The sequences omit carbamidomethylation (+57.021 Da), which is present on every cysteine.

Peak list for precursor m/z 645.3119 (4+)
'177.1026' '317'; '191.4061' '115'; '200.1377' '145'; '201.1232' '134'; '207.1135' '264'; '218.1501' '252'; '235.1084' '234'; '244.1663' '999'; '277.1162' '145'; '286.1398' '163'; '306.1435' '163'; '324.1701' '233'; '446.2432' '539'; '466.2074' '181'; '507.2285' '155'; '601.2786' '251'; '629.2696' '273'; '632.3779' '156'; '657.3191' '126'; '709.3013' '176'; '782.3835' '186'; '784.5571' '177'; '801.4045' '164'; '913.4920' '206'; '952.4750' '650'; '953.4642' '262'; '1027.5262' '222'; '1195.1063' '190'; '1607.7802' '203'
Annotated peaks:
y2-NH3: 201.1232
a2: 207.1135
y2: 218.1501
b2: 235.1084
internal FSA: 306.1435
y4: 446.2432
b7-H2O: 782.3835
b8: 913.4920
y9: 952.4750
b9: 1027.5262
Proposed sequence: SFVHESLLNM(+15.99)FSAFPSNAHPMAK
Estimated confidence: good
Competing matches: none close
Modified residues: oxidation on M10
Molecular formula: C116H172N30O33S2
Calculated mass: 2577.2145 Da
Mass error: +1.6 ppm
Intensity explained: 39%
Backbone bonds with an ion: 6 of 22
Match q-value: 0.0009
Protein's organism: Helicobacter pylori
Precursor neutral mass: 2577.218 Da

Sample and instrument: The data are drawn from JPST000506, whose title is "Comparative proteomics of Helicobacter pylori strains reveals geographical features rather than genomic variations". Conditions of this sample: organism: Helicobacter pylori. Protease: trypsin.